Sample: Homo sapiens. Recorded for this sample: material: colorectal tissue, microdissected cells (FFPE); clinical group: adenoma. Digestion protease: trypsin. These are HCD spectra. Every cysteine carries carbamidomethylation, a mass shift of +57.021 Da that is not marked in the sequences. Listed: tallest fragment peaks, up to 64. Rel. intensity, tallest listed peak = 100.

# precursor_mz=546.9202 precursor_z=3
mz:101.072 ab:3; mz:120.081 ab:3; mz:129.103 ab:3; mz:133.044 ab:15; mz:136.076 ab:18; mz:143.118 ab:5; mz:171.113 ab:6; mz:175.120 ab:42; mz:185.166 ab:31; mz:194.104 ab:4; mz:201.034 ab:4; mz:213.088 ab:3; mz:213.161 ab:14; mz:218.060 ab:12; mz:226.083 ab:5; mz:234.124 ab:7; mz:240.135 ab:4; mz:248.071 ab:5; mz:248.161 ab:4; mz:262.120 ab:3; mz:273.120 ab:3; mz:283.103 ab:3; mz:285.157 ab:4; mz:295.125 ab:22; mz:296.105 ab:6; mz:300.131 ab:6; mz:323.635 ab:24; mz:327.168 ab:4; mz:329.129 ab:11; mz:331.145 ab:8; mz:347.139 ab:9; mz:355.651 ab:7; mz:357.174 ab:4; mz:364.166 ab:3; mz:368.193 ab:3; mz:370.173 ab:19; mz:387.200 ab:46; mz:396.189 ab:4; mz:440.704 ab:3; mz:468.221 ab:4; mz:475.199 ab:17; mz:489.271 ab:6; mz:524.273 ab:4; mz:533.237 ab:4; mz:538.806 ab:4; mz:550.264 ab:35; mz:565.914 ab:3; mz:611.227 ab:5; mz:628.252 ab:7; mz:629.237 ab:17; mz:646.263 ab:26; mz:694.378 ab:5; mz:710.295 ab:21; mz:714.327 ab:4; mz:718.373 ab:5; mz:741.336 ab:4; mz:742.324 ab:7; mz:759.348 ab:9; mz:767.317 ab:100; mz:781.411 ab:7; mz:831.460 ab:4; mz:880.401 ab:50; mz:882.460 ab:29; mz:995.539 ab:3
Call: CSVQNGLLGCYPDR
Posterior probability: 99%
Close rivals: none in contention
Modified residues: only the fixed ones; Calculated mass: 1637.7290 Da; Mass error: +5.9 ppm; Protein match: IgGFc-binding protein (FCGBP, Q9Y6R7); Residues: 847-860; Order taken from the database: C1-S2, N5-G6, P12-D13
Assigned peaks: y6 = 767.317, y7 = 880.401, y3 = 387.200, y1 = 175.120, y4 = 550.264, b6 = 646.263, y5 = 710.295, y3-17 = 370.173, Y immonium = 136.076, b6-17 = 629.237, b4 = 475.199, a1 = 133.044, int GC = 218.060, b3-18 = 329.129, b3 = 347.139, b7 = 759.348, int LGC = 331.145, y5^2+ = 355.651, b6-18 = 628.252, b7-17 = 742.324, int GL = 171.113, int QNG = 300.131, b2 = 248.071, int GL-28 = 143.118, b7-18 = 741.336, y4-17 = 533.237, y3^2+ = 194.104, int NGL = 285.157, int PD = 213.088, y7^2+ = 440.704, Q immonium = 101.072, y2-17 = 273.120